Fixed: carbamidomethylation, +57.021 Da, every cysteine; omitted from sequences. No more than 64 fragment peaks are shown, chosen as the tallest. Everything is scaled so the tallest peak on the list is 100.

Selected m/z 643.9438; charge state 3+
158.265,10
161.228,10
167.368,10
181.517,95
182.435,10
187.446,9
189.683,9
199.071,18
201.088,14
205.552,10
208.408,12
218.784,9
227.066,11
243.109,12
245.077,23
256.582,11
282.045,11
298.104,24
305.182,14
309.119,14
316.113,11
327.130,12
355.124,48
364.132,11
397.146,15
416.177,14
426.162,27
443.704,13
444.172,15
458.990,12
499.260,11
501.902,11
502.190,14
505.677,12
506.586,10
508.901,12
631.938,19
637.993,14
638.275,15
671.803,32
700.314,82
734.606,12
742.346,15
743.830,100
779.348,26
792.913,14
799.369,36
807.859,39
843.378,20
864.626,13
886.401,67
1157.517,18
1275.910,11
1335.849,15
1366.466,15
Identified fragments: y3+ +SAK = 305.182; y8+ = 742.346; y9+ +G = 799.369; y10+ +S = 886.401; y10++ = 443.704; y13+ +GDV = 1157.517; y16++ +GGA = 671.803; y17++ +G = 700.314; y18++ +S = 743.830; y19++ +A = 779.348; y20++ +G = 807.859; y21++ +A = 843.378; b2+ +ED = 245.077; b3+ +A = 316.113; b5+ +GA = 444.172; b2-H2O+ = 227.066; b3-H2O+ = 298.104; b4-H2O+ = 355.124; b5-H2O+ = 426.162; a5+ = 416.177; internal GGGA = 243.109
Top hit: EDAGASGGGAGDVSGGGHADSAK (99%)
Formula: C74H116N26O35
Calculated mass: 1928.8096 Da
Explained intensity: 56%
Cleavages seen: 11 of 22
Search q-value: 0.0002
Taxon: Chlamydomonas reinhardtii

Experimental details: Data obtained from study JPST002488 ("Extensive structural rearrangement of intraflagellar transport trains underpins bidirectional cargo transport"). Organism(s): Chlamydomonas reinhardtii. Peptides were produced with trypsin as the protease. Source instrument: Orbitrap Eclipse.